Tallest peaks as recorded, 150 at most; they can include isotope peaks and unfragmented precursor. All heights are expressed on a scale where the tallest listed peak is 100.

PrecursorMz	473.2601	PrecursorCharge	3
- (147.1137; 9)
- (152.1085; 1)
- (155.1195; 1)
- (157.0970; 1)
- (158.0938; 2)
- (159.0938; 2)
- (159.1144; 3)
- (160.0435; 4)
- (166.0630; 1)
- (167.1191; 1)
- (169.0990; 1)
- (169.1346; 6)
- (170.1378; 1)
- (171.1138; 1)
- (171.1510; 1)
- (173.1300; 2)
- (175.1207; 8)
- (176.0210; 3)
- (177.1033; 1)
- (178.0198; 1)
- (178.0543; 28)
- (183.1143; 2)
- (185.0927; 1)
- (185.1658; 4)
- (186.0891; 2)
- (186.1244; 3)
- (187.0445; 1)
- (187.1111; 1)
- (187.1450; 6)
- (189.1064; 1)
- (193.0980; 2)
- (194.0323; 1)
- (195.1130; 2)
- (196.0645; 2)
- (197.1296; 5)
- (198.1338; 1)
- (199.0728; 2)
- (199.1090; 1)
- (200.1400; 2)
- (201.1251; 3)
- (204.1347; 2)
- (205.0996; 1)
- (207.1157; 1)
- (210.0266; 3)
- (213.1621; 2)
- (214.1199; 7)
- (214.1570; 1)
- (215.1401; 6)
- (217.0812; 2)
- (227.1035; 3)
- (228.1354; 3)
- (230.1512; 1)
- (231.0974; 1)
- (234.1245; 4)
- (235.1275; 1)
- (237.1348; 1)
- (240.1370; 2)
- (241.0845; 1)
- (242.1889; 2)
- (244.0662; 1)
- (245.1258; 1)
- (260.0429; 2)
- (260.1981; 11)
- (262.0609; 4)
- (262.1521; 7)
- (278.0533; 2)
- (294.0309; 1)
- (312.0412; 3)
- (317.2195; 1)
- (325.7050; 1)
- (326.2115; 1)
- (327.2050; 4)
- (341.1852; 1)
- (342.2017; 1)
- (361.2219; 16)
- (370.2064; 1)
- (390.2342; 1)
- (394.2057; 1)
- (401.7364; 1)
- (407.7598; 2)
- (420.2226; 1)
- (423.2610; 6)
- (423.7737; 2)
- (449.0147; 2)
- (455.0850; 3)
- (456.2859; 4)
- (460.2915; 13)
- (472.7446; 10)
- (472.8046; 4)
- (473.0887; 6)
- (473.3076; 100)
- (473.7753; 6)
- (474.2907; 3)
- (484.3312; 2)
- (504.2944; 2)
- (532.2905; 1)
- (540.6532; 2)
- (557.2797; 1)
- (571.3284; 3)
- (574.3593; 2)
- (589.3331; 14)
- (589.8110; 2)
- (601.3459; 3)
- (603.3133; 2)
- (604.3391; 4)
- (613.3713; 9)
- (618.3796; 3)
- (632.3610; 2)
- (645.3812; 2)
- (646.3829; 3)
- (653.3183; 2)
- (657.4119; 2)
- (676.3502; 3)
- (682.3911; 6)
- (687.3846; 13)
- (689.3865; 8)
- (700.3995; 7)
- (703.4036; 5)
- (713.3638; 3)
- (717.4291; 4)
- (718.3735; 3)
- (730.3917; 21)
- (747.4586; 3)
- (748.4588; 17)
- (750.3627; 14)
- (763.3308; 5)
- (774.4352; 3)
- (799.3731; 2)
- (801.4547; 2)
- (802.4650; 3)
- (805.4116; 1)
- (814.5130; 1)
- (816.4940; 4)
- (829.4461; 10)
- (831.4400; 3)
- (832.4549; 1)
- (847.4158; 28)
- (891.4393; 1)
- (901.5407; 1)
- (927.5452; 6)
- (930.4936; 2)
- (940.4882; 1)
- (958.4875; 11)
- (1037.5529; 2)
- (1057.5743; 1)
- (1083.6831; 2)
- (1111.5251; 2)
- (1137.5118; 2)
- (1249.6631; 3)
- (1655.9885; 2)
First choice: LRITESEEVVSR
Confidence: confident
Modified residues: none; Elemental formula: C59H104N18O22; Theoretical neutral mass: 1416.7573 Da; Share of listed intensity explained: 18%; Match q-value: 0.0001; Protein match: Prelamin-A/C (LMNA, P02545); Observed mass: 1416.758 Da; Residues whose order the peaks leave open: L1-T4
Fragment assignments: y1 (175.1207) | y2 (262.1521) | y3 (361.2219) | y4 (460.2915) | y5 (589.3331) | y6 (718.3735) | y7 (805.4116) | b4 (484.3312) | b5 (613.3713) | b6 (700.3995) | b7 (829.4461) | b8 (958.4875) | y1-NH3 (158.0938) | y2-NH3 (245.1258) | y5-H2O (571.3284) | y7-H2O 2+ (394.2057) | b6-H2O (682.3911) | b8-H2O (940.4882) | a7 (801.4547) | a8 (930.4936)

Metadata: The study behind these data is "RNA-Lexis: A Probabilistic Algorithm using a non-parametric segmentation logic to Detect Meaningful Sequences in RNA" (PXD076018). Sample species: Homo sapiens. Digestion of the proteins employed trypsin. The instrument was Orbitrap Exploris 480. Fragment peaks have been charge-reduced to 1+ wherever their charge could be determined.